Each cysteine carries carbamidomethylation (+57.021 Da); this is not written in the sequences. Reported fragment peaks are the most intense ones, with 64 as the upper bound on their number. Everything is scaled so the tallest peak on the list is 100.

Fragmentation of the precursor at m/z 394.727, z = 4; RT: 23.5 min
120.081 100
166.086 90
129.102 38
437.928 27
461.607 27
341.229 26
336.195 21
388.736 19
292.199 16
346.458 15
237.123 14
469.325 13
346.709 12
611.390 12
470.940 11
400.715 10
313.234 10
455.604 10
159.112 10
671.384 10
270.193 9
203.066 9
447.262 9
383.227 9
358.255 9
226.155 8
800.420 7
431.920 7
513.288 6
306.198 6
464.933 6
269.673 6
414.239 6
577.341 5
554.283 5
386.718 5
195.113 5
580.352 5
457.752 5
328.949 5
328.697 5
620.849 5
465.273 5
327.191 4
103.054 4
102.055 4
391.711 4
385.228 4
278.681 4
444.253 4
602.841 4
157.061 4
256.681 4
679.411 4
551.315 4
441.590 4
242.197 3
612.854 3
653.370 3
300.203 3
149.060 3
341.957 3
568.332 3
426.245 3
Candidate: RLAKSDEPKKSVAF - 0.99
PTMs: none | Explained intensity: 64% | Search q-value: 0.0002 | From protein: Histone H1.0 (H1-0, P07305) | Location: 94-107 | Residues whose order the peaks leave open: R1-L2
Assignments: y1 (166.086); y2 (237.123); y3 (336.195); y5 (551.315); y6 (679.411); y7(2+) (388.736); y10(2+) (554.283); b2 (270.193); b3 (341.229); b4 (469.325); b5(2+) (278.681); b6 (671.384); b7 (800.420); b7(2+) (400.715); b9(2+) (513.288); b10(2+) (577.341); b10(3+) (385.228); b11(2+) (620.849); b11(3+) (414.239); b12(3+) (447.262); b13(3+) (470.940); y8-18(2+) (444.253); b5-18(2+) (269.673); b6-18 (653.370); b6-18(2+) (327.191); b7-18(2+) (391.711); b10-18(2+) (568.332); a2 (242.197); a3 (313.234); internal SD (203.066); internal PK (226.155); internal PKKSVA (611.390); immonium E (102.055); immonium F (120.081)

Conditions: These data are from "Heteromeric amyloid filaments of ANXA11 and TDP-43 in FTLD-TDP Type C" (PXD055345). Sample species: Homo sapiens. Sample details: material: prefrontal cortex, sarkosyl-insoluble filament extract; clinical group: FTLD-TDP type C; extract: sarkosyl-insoluble, chymotrypsin digest; fraction: 4. Enzyme used for proteolysis: chymotrypsin. Run on Q Exactive Plus, fragmented with HCD.